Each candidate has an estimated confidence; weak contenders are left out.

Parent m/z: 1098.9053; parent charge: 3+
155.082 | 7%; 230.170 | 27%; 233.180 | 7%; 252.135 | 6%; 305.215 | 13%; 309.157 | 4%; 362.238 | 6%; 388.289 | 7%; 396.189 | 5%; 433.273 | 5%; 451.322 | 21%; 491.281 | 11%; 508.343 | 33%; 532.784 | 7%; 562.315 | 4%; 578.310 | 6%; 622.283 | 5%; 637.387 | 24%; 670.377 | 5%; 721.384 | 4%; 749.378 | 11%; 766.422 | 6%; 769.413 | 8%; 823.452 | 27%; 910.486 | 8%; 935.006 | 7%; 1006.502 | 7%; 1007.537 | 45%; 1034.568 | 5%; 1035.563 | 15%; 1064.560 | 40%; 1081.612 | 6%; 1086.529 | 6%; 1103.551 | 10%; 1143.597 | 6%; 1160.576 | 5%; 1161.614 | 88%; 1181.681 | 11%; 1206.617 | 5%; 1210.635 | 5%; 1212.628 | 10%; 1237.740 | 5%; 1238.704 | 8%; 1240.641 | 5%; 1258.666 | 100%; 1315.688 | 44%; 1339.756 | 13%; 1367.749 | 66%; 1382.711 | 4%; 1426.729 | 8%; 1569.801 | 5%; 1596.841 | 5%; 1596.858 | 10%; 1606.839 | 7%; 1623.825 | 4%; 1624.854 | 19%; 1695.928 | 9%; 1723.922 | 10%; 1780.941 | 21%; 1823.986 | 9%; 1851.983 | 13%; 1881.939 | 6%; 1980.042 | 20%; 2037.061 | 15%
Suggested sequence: [TMTpro]-GESGNK[TMTpro]GEP[Oxidation]GSVGAQGPPGPSGEEGK[TMTpro] (moderate, 75%)
Precursor neutral mass: 3293.694 Da
Marked peaks: 155.082 int GP, 252.135 int GPP, 305.215 intact tag, 309.157 int GPPG, 362.238 b1, 396.189 int PGPSG, 451.322 y1, 491.281 b2, 508.343 y2, 532.784 y8++, 578.310 b3, 637.387 y3, 721.384 a5, 749.378 b5, 769.413 b10++, 823.452 y5, 910.486 y6, 1007.537 y7, 1064.560 y8, 1143.597 y9-H2O, 1161.614 y9, 1181.681 b6, 1238.704 b7, 1258.666 y10, 1315.688 y11, 1339.756 a8, 1367.749 b8, 1426.729 y12-NH3, 1596.858 a11, 1606.839 b11-H2O, 1624.854 b11, 1695.928 a12, 1723.922 b12, 1780.941 b13, 1823.986 a14, 1851.983 b14, 1980.042 b15, 2037.061 b16

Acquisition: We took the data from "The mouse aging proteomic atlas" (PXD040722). Sample from Mus musculus. Sample details: strain: C57BL/6J; genotype: wild type; mixed in run: ages 6, 15, 24 and 30 months. The digesting enzyme was trypsin. Acquisition was done on Orbitrap Fusion Lumos.